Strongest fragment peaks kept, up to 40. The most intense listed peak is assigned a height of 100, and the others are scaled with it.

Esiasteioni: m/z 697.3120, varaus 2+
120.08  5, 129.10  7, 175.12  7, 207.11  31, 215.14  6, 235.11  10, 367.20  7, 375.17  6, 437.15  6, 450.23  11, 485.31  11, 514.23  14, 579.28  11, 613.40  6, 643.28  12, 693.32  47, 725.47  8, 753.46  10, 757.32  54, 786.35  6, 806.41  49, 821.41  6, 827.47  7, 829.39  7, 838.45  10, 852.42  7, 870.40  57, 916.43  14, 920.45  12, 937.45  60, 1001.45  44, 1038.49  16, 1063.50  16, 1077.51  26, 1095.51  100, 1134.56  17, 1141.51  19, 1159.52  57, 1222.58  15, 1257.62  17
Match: SFGTMINEM(+15.99)GYK
Confidence: 99%
Modifications: oxidation on M9
Elemental formula: C60H92N14O20S2
Theoretical neutral mass: 1392.6054 Da
Share of listed intensity explained: 74%
Bond coverage: 7 of 11
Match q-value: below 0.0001
From protein: Phosphate carrier protein, putative (BN1205_029620, B9PRN1)
Observed mass: 1392.609 Da
Ions assigned:
* 120.08 = imm. F
* 129.10 = y1-18
* 207.11 = a2
* 235.11 = b2
* 367.20 = y3
* 375.17 = b4-18
* 450.23 = y4-64
* 514.23 = y4
* 579.28 = y5-64
* 643.28 = y5
* 693.32 = y6-64
* 757.32 = y6
* 806.41 = y7-64
* 870.40 = y7
* 937.45 = y8-64
* 1001.45 = y8
* 1038.49 = y9-64
* 1095.51 = y10-64
* 1141.51 = y10-18
* 1159.52 = y10

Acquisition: Species in the dataset: Homo sapiens and Toxoplasma gondii RH. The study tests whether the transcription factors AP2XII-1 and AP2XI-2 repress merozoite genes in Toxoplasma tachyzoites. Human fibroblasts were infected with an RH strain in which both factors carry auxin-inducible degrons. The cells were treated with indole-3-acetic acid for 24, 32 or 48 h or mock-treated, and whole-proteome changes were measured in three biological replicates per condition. The sample: strain: RH AP2XII-1 mAID / AP2XI-2 mAID; material: infected human foreskin fibroblast cells; genotype: AP2XII-1 and AP2XI-2 conditional double knockdown (auxin-inducible degron); treatment: indole-3-acetic acid (AP2 depletion); time: 48 h; medium: DMEM with 10% fetal bovine serum. Cleaved with trypsin. Instrument of acquisition: Q Exactive HF.